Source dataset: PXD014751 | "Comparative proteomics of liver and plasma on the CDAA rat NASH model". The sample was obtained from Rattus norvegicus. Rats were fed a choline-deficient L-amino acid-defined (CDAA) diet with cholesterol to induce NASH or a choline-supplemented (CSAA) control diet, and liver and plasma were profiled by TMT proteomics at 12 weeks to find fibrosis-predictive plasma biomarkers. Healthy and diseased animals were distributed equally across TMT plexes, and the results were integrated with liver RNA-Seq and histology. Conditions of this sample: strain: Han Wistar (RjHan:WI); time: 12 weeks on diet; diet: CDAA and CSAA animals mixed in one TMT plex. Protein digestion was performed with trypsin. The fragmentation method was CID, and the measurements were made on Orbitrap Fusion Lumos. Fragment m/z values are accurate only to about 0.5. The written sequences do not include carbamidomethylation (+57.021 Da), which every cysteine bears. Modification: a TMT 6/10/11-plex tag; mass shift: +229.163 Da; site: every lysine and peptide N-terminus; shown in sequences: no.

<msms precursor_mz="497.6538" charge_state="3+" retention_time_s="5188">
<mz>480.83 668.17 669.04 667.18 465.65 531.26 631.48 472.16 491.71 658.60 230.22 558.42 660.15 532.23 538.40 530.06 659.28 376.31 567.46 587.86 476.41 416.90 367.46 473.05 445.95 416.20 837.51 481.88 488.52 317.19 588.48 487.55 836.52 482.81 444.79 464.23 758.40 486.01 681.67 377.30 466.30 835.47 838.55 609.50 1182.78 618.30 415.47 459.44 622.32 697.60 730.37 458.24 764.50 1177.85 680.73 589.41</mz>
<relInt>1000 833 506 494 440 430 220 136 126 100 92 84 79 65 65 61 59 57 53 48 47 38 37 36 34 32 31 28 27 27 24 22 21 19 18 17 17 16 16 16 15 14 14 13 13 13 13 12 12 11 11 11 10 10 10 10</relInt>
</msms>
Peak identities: y_1 +K = 376.31 | y_2++ +K = 367.46 | y_3++ +V = 416.90 | y_4++ +Q = 480.83 | y_5++ +D = 538.40 | y_6++ +V = 587.86 | b_1 +S = 317.19 | b_2 +V = 416.20 | b_3 +D = 531.26 | b_4 +Q = 659.28 | b_5 +V = 758.40 | b_6++ +K = 558.42 | y_4-NH3++ or y_4-H2O++ = 472.16 | prec-H2O+++ = 491.71 | y_1 isotope = 377.30 | b_3 isotope = 532.23
What it could be:
#1 SVDQVKK	0.99
Modifications: only the fixed ones
Error: -2.7 ppm
Intensity explained: 39%
Bond coverage: 6 of 6
Protein match: 17-beta-hydroxysteroid dehydrogenase 13 (Hsd17b13, Q5M875)
Observed mass: 1489.940 Da